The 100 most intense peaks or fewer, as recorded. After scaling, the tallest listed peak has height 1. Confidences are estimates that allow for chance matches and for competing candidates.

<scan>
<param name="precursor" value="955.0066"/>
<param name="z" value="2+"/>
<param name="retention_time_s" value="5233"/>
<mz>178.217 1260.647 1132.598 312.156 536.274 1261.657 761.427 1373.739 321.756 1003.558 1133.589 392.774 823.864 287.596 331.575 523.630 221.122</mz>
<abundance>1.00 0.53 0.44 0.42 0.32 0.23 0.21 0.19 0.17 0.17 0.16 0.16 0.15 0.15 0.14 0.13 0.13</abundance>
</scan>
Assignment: (pyro)-QLPVDIQEEILSGK(gg)SR, high
Elemental formula: C82H137N23O29
Explained intensity: 53%
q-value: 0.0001
Protein match: DNA polymerase iota (POLI, Q9UNA4)
Location: 534-549
Protein's organism: Homo sapiens
Measured neutral mass: 1907.999 Da
Order taken from the database: Q1-D5, E9-I10, L11-R16
Marked peaks: y10 = 1260.647; y9 = 1132.598; PVD internal = 312.156; b5 = 536.274; y10 isotope = 1261.657; y6 = 761.427; y11 = 1373.739; y8 = 1003.558

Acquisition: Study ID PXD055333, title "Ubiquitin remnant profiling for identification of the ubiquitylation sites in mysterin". Sample species: Homo sapiens. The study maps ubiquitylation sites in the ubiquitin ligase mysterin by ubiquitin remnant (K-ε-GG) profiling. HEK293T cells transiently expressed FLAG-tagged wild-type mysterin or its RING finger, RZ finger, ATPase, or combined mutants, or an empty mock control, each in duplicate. The sample: strain: HEK293T; material: cells; genotype: mysterin RING finger and ATPase mutant (H4014N/K2426A/K2775A) overexpression; extract: K-ε-GG ubiquitin remnant peptide enrichment. Proteolysis was carried out with trypsin. Which instrument and fragmentation? Orbitrap Fusion Lumos and HCD.